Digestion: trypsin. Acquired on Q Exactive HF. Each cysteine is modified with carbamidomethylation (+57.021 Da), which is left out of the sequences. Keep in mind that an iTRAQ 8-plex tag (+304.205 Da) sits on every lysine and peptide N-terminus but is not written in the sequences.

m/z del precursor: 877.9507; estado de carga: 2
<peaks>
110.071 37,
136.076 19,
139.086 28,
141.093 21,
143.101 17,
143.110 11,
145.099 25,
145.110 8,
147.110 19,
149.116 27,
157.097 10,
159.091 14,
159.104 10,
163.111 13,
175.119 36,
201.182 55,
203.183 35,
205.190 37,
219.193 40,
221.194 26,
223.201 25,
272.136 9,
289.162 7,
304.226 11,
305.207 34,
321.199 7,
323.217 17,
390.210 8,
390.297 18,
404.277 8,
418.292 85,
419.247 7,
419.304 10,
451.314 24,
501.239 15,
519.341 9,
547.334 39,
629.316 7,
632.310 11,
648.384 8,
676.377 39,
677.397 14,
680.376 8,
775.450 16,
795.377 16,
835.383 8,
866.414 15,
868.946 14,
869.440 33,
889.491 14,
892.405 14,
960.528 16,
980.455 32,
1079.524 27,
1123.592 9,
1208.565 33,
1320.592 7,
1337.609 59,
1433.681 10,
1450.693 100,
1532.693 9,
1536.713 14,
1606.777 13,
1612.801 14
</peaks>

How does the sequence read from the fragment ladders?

From precursor m/z 877.9507 and charge 2+, the neutral mass comes to 1753.887 Da.

With water plus a proton (19.018) as the starting point, the y ladder from the C-terminus reads:
y1 175.119: +156.101 = R
y2 289.162: +114.043 = N
y3 390.210: +101.048 = T
y5 632.310: +242.100 = a gap that could be N + Q
y6 795.377: +163.067 = Y
y7 866.414: +71.037 = A
y8 980.455: +114.041 = N
y9 1079.524: +99.069 = V
y10 1208.565: +129.041 = E
y11 1337.609: +129.044 = E
Going from the last y ion to the whole peptide (MH+): 417.29 = L/I with the terminal +304.21

With a proton (1.007) as the starting point, the b ladder from the N-terminus reads:
b1 418.292: +417.285 = L/I with the terminal +304.21
b2 547.334: +129.042 = E
b3 676.377: +129.043 = E
b4 775.450: +99.073 = V
b5 889.491: +114.041 = N
b6 960.528: +71.037 = A
b7 1123.592: +163.064 = Y

These singly charged ions give only part of the sequence: LEEVNAY[242.100]TNR. Mass does not tell L from I, so L stands for either.

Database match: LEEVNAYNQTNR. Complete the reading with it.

- NQ: calculated 242.102, observed 242.100
Total: 1753.890 Da calculated, 1753.887 Da from the precursor.

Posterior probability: 99%
Labelled peaks:
- imm. Y, 136.076
- y1, 175.119
- y2-17, 272.136
- y2, 289.162
- y3, 390.210
- a1, 390.297
- b1, 418.292
- y4-17, 501.239
- a2, 519.341
- b2, 547.334
- y5, 632.310
- a3, 648.384
- b3, 676.377
- b4, 775.450
- y6, 795.377
- y7, 866.414
- p-18^2, 868.946
- p-17^2, 869.440
- b5, 889.491
- b6, 960.528
- y8, 980.455
- y9, 1079.524
- b7, 1123.592
- y10, 1208.565
- y11-17, 1320.592
- y11, 1337.609